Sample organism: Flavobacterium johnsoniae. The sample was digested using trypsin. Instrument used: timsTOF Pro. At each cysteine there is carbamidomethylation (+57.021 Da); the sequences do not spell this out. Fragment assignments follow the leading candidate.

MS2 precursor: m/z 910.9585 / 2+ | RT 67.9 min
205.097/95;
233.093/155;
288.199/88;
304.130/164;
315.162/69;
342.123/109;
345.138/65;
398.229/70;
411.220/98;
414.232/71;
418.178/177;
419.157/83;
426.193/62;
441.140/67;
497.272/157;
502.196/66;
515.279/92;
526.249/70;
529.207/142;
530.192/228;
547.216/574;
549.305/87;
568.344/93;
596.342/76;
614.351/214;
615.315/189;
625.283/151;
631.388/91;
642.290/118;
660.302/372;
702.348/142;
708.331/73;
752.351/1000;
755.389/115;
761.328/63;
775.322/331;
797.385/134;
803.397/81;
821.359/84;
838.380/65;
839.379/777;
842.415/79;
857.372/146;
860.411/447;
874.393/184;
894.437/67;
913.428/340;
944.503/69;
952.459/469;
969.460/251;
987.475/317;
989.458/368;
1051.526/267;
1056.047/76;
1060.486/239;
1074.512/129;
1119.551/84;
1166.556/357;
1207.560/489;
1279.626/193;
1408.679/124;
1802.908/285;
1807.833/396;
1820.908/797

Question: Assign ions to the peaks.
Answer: 288.199 [y2] | 615.315 [y5] | 702.348 [y6] | 803.397 [y7] | 860.411 [y8] | 989.458 [y9] | 1060.486 [y10] | 1207.560 [y11] | 414.232 [b4] | 515.279 [b5] | 614.351 [b6] | 1119.551 [b11] | 842.415 [y8-H2O] | 497.272 [b5-H2O] | 596.342 [b6-H2O] | 1820.908 [precursor]

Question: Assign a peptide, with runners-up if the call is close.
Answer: VNSLTVFAEGTSPDDLR
Certainty: almost certain, 99%
Other candidates: none found

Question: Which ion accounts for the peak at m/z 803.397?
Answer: Peak at m/z 803.397, assigned y7: the last 7 residues (TSPDDLR), charge 1+.

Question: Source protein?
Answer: Outer membrane protein beta-barrel domain-containing protein (Fjoh_0241, A5FNE1), residues 489 to 505.